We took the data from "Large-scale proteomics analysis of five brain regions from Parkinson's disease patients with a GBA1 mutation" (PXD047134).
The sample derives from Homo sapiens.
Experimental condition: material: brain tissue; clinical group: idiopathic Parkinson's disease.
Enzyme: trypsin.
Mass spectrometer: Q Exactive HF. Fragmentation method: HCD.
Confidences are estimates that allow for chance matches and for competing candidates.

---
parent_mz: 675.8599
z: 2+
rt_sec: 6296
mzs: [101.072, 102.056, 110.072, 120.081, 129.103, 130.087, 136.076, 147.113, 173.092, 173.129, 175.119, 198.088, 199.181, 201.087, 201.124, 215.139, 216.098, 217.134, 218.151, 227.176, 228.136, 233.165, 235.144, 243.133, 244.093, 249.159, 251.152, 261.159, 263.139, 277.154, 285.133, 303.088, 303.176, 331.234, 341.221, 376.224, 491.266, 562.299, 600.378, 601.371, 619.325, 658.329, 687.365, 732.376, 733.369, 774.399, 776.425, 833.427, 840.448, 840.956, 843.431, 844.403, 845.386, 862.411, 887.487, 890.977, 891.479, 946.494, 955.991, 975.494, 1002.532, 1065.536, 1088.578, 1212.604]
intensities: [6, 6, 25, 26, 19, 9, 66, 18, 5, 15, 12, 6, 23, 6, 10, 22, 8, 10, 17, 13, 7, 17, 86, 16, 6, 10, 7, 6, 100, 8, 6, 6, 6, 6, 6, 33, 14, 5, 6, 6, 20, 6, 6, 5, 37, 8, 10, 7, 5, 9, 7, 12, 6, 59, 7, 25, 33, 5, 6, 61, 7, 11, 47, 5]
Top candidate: VYLLENGAC(+57.02)IAK
Confidence: leaning
Close rivals: VYLLENGAC(+57.02)LAK (doubtful)
Peaks accounted for, taking the likeliest candidate: 102.056 imm(E), 129.103 y1-H2O, 130.087 y1-NH3, 136.076 imm(Y), 147.113 y1, 199.181 internal LL-CO, 201.124 y2-NH3, 215.139 internal LE-CO, 216.098 internal EN-CO, 218.151 y2, 227.176 internal LL, 235.144 a2, 243.133 internal LE, 244.093 internal EN, 249.159 internal YL-CO, 263.139 b2, 277.154 internal YL, 331.234 y3, 376.224 b3, 491.266 y4, 562.299 y5, 619.325 y6, 733.369 y7, 843.431 b8-NH3, 844.403 y8-H2O, 845.386 y8-NH3, 862.411 y8, 975.494 y9, 1088.578 y10